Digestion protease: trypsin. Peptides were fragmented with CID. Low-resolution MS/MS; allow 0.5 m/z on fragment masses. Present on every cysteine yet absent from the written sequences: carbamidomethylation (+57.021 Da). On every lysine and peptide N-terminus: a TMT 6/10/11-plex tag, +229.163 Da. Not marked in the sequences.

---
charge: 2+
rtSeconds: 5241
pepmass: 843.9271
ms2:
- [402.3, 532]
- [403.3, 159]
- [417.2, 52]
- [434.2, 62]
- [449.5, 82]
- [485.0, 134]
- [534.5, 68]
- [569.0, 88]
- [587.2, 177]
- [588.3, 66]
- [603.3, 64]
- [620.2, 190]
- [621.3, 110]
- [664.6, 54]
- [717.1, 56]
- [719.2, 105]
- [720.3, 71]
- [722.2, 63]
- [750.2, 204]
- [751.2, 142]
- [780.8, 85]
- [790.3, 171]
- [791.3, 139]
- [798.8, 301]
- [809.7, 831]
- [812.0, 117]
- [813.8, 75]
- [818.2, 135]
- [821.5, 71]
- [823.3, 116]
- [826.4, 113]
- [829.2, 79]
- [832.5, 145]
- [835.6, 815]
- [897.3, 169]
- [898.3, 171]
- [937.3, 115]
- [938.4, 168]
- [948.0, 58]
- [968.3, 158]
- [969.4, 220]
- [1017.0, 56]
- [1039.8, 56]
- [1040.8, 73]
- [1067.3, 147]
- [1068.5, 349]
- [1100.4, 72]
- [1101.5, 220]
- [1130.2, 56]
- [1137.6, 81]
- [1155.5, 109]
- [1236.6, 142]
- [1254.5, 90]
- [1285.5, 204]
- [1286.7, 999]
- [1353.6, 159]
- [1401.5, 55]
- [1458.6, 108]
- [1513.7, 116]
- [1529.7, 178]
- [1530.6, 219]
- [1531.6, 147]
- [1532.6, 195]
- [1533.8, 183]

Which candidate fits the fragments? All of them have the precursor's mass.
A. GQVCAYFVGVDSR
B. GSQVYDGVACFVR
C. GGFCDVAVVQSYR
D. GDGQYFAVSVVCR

Candidate D. Matching the b and y ions to the spectrum gives 1 for A, 1 for B, 1 for C and 13 for D.

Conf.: 99%
Peaks accounted for:
402.3,b2
403.3,b2 isotope
417.2,y3-NH3
434.2,y3
587.2,b4
588.3,b4 isotope
603.3,y5-NH3
620.2,y5
719.2,y6
722.2,a5
750.2,b5
790.3,y7
897.3,b6
937.3,y8
968.3,b7
1067.3,b8
1100.4,y9
1285.5,y11